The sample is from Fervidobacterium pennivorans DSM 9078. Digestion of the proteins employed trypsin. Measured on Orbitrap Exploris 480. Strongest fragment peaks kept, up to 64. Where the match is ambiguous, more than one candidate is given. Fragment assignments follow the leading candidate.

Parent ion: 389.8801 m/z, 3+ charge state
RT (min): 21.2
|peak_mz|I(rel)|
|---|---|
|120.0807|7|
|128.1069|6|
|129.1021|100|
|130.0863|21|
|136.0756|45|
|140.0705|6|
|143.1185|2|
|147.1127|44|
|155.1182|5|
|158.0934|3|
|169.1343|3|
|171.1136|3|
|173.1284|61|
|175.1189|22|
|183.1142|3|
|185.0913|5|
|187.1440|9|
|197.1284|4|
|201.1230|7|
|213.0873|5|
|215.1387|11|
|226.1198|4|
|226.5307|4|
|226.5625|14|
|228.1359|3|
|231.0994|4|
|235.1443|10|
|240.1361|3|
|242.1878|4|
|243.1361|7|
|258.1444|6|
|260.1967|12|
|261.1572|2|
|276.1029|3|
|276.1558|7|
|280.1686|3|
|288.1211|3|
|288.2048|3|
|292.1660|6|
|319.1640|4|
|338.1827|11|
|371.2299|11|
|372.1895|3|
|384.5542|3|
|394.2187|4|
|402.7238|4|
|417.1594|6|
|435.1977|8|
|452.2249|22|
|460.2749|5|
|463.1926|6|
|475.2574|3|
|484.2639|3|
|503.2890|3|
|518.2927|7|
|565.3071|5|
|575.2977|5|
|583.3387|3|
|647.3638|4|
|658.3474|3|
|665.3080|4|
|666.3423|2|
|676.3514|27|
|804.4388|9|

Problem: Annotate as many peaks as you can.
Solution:
147.1127 y1 +K
260.1967 y2 +L
460.2749 y4 +AE
575.2977 y5 +D
676.3514 y6 +T
804.4388 y7 +K
402.7238 y7++
484.2639 y8++ +Y
201.1230 b2 +TV
129.1021 y1-H2O
130.0863 y1-NH3
242.1878 y2-H2O
371.2299 y3-H2O
658.3474 y6-H2O
394.2187 y7-NH3++
183.1142 b2-H2O
475.2574 b4-NH3
173.1284 a2
288.1211 int TDA
292.1660 int YK
417.1594 int TDAE
136.0756 imm(Y)

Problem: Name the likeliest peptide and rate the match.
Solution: {"TVYKTDAELK": "high, 99%"}

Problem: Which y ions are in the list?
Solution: y1, y2, y4, y5, y6, y7 and y8.